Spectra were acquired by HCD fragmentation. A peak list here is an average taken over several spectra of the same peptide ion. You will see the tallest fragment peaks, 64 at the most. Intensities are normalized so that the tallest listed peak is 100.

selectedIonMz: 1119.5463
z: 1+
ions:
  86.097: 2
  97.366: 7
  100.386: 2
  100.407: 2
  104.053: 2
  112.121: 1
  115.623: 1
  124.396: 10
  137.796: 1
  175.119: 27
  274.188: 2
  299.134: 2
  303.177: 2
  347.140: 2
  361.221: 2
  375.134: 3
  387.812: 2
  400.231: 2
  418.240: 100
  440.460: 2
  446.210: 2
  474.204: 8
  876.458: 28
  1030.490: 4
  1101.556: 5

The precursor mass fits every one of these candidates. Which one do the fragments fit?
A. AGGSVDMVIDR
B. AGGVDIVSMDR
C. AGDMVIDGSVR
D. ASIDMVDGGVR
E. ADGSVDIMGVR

Candidate C. The b and y ions that match come to 1 for A, 1 for B, 7 for C, 2 for D and 3 for E.

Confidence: near certain, 99%
Identified fragments: y4 (418.240); y8 (876.458); y1 (175.119); b5 (474.204); y10-H2O (1030.490); b4 (375.134); a5 (446.210); y3 (361.221); y4-H2O (400.231); y2 (274.188); a4 (347.140); immonium M (104.053); immonium L/I (86.097)